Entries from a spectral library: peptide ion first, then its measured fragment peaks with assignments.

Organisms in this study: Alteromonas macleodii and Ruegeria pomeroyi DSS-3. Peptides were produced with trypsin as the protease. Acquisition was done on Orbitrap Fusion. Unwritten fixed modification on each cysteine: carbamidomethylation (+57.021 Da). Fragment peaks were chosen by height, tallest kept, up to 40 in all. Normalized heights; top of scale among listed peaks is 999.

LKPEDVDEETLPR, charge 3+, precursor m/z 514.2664
[157.097]=105
[175.107]=148
[175.119]=351 y1
[187.144]=248 int(TL-28)
[199.108]=186 int(PE-28)
[203.103]=122
[215.139]=154 int(TL)
[217.082]=85 int(ED-28)
[223.108]=802
[227.102]=241 int(PE)
[242.186]=173 b2
[245.076]=145 int(ED)
[251.102]=166
[255.145]=361 y2-17
[272.171]=879 y2
[288.082]=92
[342.129]=658 int(PED)
[385.257]=309 y3
[413.203]=149
[441.199]=186 int(PEDV)
[486.304]=999 y4
[507.246]=188
[556.224]=390 int(PEDVD)
[563.331]=93
[583.308]=104 b5
[597.342]=142
[603.309]=123
[615.346]=447 y5
[628.349]=170
[670.852]=95
[691.389]=205
[716.394]=83
[726.376]=160 y6-18
[744.388]=229 y6
[778.420]=763
[797.406]=97 b7
[841.402]=84 y7-18
[859.410]=206 y7
[876.425]=181
[1013.482]=97
Probability: 99%

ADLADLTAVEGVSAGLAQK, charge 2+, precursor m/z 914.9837
[171.112]=75 int(AV)
[173.092]=160 int(TA)
[175.119]=218
[185.128]=136 int(LA)
[185.164]=75
[186.087]=125
[201.087]=580
[201.122]=247
[254.149]=122
[272.160]=188 a3
[275.171]=75 y2
[288.202]=183
[300.155]=999 b3
[301.187]=172
[346.209]=245 y3
[371.192]=184 b4
[383.191]=126
[401.203]=146 int(ADLT)
[402.271]=207
[415.182]=148 int(DLAD)
[468.208]=156 b5-18
[486.219]=259 b5
[516.314]=260 y5
[517.303]=147
[571.306]=134
[587.351]=123 y6
[674.383]=326 y7
[830.477]=455 y9
[831.469]=152
[902.489]=248
[959.511]=408 y10
[1031.527]=186
[1058.578]=365 y11
[1129.613]=384 y12
[1132.585]=377
[1133.574]=194
[1230.668]=445 y13
[1245.665]=160
[1416.730]=242
[1529.801]=126 y16
Probability: 99%

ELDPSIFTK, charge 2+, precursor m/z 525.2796
[157.133]=746
[167.081]=161
[175.119]=560
[183.149]=201
[185.092]=251
[185.128]=505
[185.165]=653
[187.144]=312
[197.128]=924
[201.123]=173
[213.159]=141
[215.139]=999 a2
[225.123]=512 b2-18
[233.164]=171
[244.165]=296
[248.160]=286 y2
[274.187]=296
[280.165]=148
[282.108]=146
[298.176]=201 y5^2
[306.159]=274
[346.702]=599 y6^2
[350.133]=194
[376.221]=164
[385.254]=133
[395.230]=565 y3
[492.223]=557
[496.835]=158
[508.312]=173 y4
[571.357]=342
[595.343]=320 y5
[607.249]=443
[692.397]=891 y6
[732.376]=163
[754.317]=744
[764.354]=247
[792.349]=230
[807.423]=284 y7
[838.428]=532
[867.401]=682
Probability: 99%